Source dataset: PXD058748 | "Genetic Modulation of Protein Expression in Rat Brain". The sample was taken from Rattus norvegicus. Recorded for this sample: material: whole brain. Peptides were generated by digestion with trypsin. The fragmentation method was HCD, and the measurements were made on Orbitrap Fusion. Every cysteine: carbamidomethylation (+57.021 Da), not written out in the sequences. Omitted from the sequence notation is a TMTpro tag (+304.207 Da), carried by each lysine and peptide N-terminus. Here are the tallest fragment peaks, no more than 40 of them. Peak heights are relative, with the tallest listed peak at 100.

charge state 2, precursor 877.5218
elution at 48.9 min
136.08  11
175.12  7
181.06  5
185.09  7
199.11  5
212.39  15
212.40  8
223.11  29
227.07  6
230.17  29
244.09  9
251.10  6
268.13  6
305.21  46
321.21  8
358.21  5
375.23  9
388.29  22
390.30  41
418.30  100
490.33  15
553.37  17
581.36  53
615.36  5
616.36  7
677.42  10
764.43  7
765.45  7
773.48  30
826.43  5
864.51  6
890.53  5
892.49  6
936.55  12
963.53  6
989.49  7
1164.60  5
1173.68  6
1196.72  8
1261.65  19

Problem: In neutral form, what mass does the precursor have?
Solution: 1753.029 Da, found by subtracting 1.00728 from the m/z and multiplying the difference by 2.

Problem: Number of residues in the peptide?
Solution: It contains 11 residues.

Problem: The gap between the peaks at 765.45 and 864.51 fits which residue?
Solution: With a residue mass of 99.07, valine (V) matches the gap of 99.06.

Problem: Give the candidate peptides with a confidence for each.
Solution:
- LYPSVGKPSTP [0.99]

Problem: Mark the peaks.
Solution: imm. Y = 136.08, int(PS) = 185.09, y2-H2O = 199.11, intact tag = 305.21, a1 = 390.30, b1 = 418.30, int(GK) = 490.33, a2 = 553.37, b2 = 581.36, b7++ = 677.42, b4 = 765.45, int(PSVGK) = 773.48, b5 = 864.51, y6 = 890.53, y9 = 1173.68

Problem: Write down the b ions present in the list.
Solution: b1, b2, b4, b5 and b7.

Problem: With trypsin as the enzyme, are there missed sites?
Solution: No missed cleavages.

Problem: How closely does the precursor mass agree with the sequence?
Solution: The deviation from the calculated m/z of 877.5208 is +1.1 ppm.